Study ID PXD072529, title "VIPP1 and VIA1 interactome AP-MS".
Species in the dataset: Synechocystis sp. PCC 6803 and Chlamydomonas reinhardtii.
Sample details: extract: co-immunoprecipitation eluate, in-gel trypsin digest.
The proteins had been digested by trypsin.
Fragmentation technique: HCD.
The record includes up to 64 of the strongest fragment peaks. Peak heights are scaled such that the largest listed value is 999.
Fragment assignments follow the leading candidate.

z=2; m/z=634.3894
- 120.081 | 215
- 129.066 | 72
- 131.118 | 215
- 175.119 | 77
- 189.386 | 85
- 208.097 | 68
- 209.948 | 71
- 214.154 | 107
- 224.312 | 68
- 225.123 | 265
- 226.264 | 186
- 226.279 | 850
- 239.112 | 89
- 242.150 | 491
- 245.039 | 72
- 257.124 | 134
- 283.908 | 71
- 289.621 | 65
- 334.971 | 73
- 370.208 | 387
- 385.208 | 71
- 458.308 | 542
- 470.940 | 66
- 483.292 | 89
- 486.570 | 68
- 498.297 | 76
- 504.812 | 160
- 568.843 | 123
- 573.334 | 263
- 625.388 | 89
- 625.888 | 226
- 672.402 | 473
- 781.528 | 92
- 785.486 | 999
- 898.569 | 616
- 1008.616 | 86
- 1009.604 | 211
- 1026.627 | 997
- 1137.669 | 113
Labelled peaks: 175.12 [y(1)] | 458.31 [y(4)] | 573.33 [y(5)] | 672.40 [y(6)] | 785.49 [y(7)] | 898.57 [y(8)] | 1026.63 [y(9)] | 242.15 [b(2)] | 370.21 [b(3)] | 483.29 [b(4)] | 1008.62 [y(9)-H2O] | 1009.60 [y(9)-NH3] | 504.81 [y(9)-H2O++] | 1137.67 [y(10)-NH3] | 568.84 [y(10)-H2O++] | 225.12 [b(2)-NH3] | 214.15 [a(2)] | 625.39 [precursor-H2O++] | 257.12 [QQ internal] | 385.21 [IVDG internal]
Candidate: IQQIIVDGILR
Estimated confidence: firm, 99%
Modified residues: none; Error: -1.4 ppm; Explained intensity: 70%; Backbone bonds with an ion: 7 of 10; From protein: DNA-directed RNA polymerase subunit beta'' (rpoC2, Q7PCJ6); Taxon: Chlamydomonas reinhardtii; Order not shown by the fragments: I1-Q2, G8-L10